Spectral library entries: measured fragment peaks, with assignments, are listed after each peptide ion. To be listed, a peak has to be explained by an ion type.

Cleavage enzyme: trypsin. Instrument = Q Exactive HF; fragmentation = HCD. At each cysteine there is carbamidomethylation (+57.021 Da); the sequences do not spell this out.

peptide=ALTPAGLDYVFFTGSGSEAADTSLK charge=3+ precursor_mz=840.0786
```
1) 102.055:65 immonium E
2) 120.081:1000 immonium F
3) 129.102:136 y1-H2O
4) 136.075:262 immonium Y
5) 147.112:110 y1
6) 157.133:235 a2
7) 159.076:64 internal-TG
8) 169.096:69 internal-PA
9) 185.128:372 b2
10) 201.123:54 internal-SL
11) 215.138:53 internal-LT
12) 226.118:79 internal-PAG
13) 242.149:55 internal-AGL
14) 286.175:131 b3
15) 339.200:62 internal-PAGL
16) 347.226:61 y3
17) 448.275:126 y4
18) 454.227:133 internal-PAGLD
19) 563.301:80 y5
20) 617.289:66 internal-PAGLDY
21) 634.340:91 y6
22) 705.375:134 y7
23) 834.422:90 y8
24) 921.445:93 y9
25) 978.473:148 y10
26) 983.520:55 b10-H2O
27) 1065.503:88 y11
28) 1104.524:55 y12-H2O
29) 1122.525:176 y12
30) 1223.565:100 y13
```
Confidence in the match: 99%

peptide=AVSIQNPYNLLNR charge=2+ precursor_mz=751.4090
```
1) 101.071:297 immonium Q
2) 136.075:391 immonium Y
3) 143.117:592 a2
4) 171.112:456 b2
5) 173.128:369 internal-SI-CO
6) 175.118:367 y1
7) 201.122:339 internal-SI
8) 240.133:379 b3-H2O
9) 242.149:141 internal-IQ
10) 243.108:158 internal-QN
11) 258.144:380 b3
12) 289.159:127 y2
13) 353.217:153 b4-H2O
14) 402.244:109 y3
15) 889.486:1000 y7
16) 1003.526:520 y8
17) 1114.566:135 y9-NH3
18) 1131.585:410 y9
19) 1331.697:119 y11
```
Confidence in the match: 99%